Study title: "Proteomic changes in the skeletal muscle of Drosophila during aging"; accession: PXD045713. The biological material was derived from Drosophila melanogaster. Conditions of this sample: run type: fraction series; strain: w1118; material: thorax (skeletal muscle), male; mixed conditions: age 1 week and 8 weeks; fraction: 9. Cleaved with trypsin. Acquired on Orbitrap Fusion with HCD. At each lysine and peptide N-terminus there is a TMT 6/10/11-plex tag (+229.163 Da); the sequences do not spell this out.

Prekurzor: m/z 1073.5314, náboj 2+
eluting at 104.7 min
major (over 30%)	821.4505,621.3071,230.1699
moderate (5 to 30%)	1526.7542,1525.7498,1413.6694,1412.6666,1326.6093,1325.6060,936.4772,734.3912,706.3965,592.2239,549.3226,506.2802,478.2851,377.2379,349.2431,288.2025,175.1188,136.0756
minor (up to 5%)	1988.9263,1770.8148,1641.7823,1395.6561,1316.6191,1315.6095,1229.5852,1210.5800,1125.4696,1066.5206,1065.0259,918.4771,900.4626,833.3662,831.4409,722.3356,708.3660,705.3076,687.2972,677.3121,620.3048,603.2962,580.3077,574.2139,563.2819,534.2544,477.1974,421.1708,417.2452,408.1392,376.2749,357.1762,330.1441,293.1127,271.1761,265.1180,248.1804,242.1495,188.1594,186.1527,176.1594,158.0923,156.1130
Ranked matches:
#1 FEDIPSYEDLQYELR, probability 0.99
Mods: only the fixed ones | Formula: C95[13C]4H145N20[15N]O32 | Precursor error: +0.6 ppm | Explained intensity: 89% | Bonds covered: 13 of 14 | Neutral mass: 2145.048 Da
Fragment annotation:
immonium Y 136.0756
y1-NH3+ 158.0923
y1+ 175.1188
intact tag 230.1699
int(LQ) 242.1495
int(YE-CO) 265.1180
y2-NH3+ 271.1761
y2+ 288.2025
int(YE) 293.1127
a1+ 349.2431
int(DLQ) 357.1762
b1+ 377.2379
int(YED) 408.1392
y3+ 417.2452
int(QYE) 421.1708
int(PSYE) 477.1974
a2+ 478.2851
b2+ 506.2802
int(LQYE) 534.2544
y4-NH3+ 563.2819
y4+ 580.3077
int(PSYED) 592.2239
b3-H2O+ 603.2962
b3+ 621.3071
int(PSYEDL) 705.3076
a4+ 706.3965
y5+ 708.3660
b4+ 734.3912
y6+ 821.4505
b5+ 831.4409
b6-H2O+ 900.4626
b6+ 918.4771
y7+ 936.4772
b8+ 1210.5800
y10+ 1315.6095
y10+ M+1 1316.6191
b9+ 1325.6060
b9+ M+1 1326.6093
y11+ 1412.6666
y11+ M+1 1413.6694
y12+ 1525.7498
y12+ M+1 1526.7542